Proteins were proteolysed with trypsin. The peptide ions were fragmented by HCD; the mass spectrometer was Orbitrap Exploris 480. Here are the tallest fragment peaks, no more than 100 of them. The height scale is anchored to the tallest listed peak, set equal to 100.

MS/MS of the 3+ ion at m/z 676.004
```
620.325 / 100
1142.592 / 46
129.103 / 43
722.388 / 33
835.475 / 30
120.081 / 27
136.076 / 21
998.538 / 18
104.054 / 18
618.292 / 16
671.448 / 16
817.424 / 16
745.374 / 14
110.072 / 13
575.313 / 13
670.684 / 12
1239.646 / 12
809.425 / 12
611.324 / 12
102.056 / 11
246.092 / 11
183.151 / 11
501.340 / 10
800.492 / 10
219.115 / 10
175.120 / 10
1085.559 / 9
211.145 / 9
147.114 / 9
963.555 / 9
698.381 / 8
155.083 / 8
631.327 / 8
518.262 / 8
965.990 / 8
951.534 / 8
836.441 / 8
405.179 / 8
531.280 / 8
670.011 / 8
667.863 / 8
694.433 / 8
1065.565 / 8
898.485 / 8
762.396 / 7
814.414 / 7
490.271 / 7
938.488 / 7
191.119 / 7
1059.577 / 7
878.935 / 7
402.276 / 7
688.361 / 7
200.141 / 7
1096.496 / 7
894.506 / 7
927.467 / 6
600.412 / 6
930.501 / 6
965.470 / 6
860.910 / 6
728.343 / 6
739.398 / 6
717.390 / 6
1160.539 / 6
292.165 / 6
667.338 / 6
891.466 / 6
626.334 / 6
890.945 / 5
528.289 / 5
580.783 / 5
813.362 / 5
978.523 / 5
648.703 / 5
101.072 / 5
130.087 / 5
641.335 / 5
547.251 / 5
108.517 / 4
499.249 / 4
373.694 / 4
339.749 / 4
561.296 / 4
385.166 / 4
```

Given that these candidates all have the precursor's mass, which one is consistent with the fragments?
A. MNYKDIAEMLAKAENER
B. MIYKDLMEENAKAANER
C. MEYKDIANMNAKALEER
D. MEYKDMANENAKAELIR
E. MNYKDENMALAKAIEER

Answer A: MNYKDIAEMLAKAENER.

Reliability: very strong
Peak labels: [(102.056, "immonium E"), (104.054, "immonium M"), (136.076, "immonium Y"), (175.120, "y1"), (246.092, "b2"), (373.694, "y6++"), (531.280, "y9++"), (547.251, "y4"), (618.292, "y5"), (631.327, "y11++"), (745.374, "y13++"), (809.425, "y14++"), (817.424, "y7"), (890.945, "y15++"), (930.501, "y8"), (1096.496, "b9")]
Looks chimeric with: KPLLGNAAEGNYEAVVALAK, charge 3, m/z 676.71; its peaks: y1 147.114, y4 402.276, y5 501.340, y6 600.412, y7 671.448, b7 694.433, y8 800.492, b9 894.506, b10 951.534, y9 963.555